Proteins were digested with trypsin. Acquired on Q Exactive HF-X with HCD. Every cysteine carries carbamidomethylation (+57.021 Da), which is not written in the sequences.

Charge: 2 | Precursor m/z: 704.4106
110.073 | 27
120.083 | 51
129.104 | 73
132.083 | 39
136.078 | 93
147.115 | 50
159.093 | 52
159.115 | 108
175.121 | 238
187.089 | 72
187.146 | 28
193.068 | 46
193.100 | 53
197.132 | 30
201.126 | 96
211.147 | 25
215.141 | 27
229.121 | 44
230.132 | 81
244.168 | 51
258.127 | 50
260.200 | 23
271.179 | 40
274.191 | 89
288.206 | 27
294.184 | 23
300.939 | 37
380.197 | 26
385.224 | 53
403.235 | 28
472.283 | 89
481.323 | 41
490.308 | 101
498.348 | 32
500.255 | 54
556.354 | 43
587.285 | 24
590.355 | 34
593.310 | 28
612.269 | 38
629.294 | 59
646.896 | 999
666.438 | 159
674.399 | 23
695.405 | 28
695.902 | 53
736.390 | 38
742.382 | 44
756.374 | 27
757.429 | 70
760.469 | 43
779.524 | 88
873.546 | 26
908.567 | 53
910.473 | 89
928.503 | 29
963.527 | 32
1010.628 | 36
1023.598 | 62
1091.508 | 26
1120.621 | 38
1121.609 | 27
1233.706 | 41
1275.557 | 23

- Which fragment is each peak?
  175.121 y(1) +R; 288.206 y(2) +L; 498.348 y(4) +PL; 666.438 y(6) +PA; 779.524 y(7) +L; 908.567 y(8) +E; 1023.598 y(9) +D; 590.355 y(10)^2+ +R; 646.896 y(11)^2+ +L; 229.121 b(2) +DL; 385.224 b(3) +R; 500.255 b(4) +D; 629.294 b(5) +E; 742.382 b(6) +L; 910.473 b(8) +PA; 1120.621 b(10) +PL; 1233.706 b(11) +L; 271.179 y(2)-17; 481.323 y(4)-17; 612.269 b(5)-17; 201.126 a(2); 695.405 precursor-18^2+; 695.902 precursor-17^2+; 211.147 int. LP

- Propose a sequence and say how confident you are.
  * DLRDELPAPLLR [0.99]

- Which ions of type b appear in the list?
  b2, b3, b4, b5, b6, b8, b10 and b11.